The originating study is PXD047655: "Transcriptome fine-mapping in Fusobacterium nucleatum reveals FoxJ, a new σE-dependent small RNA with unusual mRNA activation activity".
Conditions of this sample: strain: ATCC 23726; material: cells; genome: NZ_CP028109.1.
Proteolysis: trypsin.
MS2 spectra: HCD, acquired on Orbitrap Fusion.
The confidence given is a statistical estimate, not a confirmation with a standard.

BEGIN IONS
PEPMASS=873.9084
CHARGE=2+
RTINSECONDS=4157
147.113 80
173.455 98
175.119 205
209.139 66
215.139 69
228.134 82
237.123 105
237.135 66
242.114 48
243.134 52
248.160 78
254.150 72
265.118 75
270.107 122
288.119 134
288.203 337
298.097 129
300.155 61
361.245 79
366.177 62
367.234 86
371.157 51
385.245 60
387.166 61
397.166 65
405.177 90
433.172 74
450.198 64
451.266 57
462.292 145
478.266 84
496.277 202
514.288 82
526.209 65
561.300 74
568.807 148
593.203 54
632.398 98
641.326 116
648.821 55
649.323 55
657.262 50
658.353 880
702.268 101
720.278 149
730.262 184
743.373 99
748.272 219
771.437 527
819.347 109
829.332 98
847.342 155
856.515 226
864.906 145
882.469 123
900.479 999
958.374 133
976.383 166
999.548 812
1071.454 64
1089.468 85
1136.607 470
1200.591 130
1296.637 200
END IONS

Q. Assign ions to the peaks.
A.
- y1, 175.119
- internal HV-28, 209.139
- internal EL-28, 215.139
- internal TY-28, 237.123
- internal HV, 237.135
- internal PSG, 242.114
- internal EL, 243.134
- internal TY, 265.118
- b3-18, 270.107
- b3, 288.119
- y2, 288.203
- internal C[Carbamidomethyl]H, 298.097
- internal GEL, 300.155
- internal HVE, 366.177
- internal PSGE, 371.157
- internal C[Carbamidomethyl]HV, 397.166
- b4-18, 433.172
- internal C[Carbamidomethyl]HVE, 526.209
- y5, 561.300
- y10(2+), 568.807
- b5-18, 593.203
- y6-17, 641.326
- y11(2+), 648.821
- y11(2+) M+1, 649.323
- y6, 658.353
- a6, 720.278
- b6-18, 730.262
- b6, 748.272
- y7, 771.437
- a7, 819.347
- b7-18, 829.332
- b7, 847.342
- precursor-18(2+), 864.906
- y8-18, 882.469
- y8, 900.479
- b8-18, 958.374
- b8, 976.383
- y9, 999.548
- b9-18, 1071.454
- b9, 1089.468
- y10, 1136.607
- y11, 1296.637

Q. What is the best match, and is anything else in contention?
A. EGTYC[Carbamidomethyl]HVELPSGELR
Posterior probability: 99%
Competing matches: none found

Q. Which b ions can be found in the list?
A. b3, b6, b7, b8 and b9.

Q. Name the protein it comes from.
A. Large ribosomal subunit protein uL2 (rplB, Q8RIF8), residues 168 to 182.

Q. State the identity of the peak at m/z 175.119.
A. Assignment for m/z 175.119: y1, i.e. the last residue (R), charge 1+.

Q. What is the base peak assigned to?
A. Identity of m/z 900.479: y8 - the last 8 residues (ELPSGELR), charge 1+.